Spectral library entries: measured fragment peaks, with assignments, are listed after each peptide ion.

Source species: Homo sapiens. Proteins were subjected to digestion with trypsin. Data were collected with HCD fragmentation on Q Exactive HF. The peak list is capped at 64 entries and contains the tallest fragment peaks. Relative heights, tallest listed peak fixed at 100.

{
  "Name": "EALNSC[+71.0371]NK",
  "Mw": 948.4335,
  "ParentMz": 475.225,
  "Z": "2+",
  "mass": [70.066, 72.081, 74.061, 84.045, 84.081, 86.097, 87.056, 101.072, 102.056, 110.072, 129.103, 130.087, 131.082, 136.076, 141.066, 143.118, 147.059, 147.113, 155.082, 159.077, 171.113, 173.092, 173.129, 175.119, 183.077, 183.114, 199.181, 201.087, 201.123, 205.471, 226.119, 227.176, 228.136, 230.151, 234.147, 244.167, 248.161, 248.189, 251.103, 261.157, 268.166, 272.173, 286.152, 287.155, 303.403, 328.228, 339.121, 361.247, 365.185, 366.671, 435.206, 439.246, 457.268, 458.264, 466.721, 493.261, 519.284, 522.234, 580.296, 619.248, 636.277, 732.342, 749.361, 820.409],
  "i": [15.74, 23.17, 7.69, 6.85, 32.41, 100.00, 6.14, 7.29, 8.69, 6.00, 41.38, 11.75, 3.46, 3.48, 5.21, 6.85, 5.87, 22.66, 13.12, 7.78, 4.14, 20.24, 3.83, 28.96, 10.85, 3.70, 18.26, 14.40, 3.61, 10.11, 3.64, 10.34, 5.90, 10.02, 4.16, 7.44, 59.77, 4.06, 5.75, 9.23, 3.58, 3.88, 3.68, 9.01, 4.39, 3.41, 4.14, 3.94, 3.98, 4.21, 10.06, 3.27, 7.85, 4.93, 3.31, 3.70, 3.99, 24.73, 7.77, 19.91, 25.98, 4.04, 11.18, 4.27],
  "ion": ["", "", "", "imm. E-H2O", "imm. K-NH3", "imm. L/I", "imm. N", "", "a1", "", "y1-H2O", "y1-NH3", "", "", "", "", "", "y1", "", "", "", "a2", "", "", "b2-H2O", "", "", "b2", "", "", "", "", "int(LN)", "", "", "", "", "", "", "y2", "", "", "", "", "", "", "", "", "", "y6-NH3++", "y3", "", "", "", "", "", "", "y4", "", "y5-NH3", "y5", "y6-NH3", "y6", ""]
}
Confidence: 90%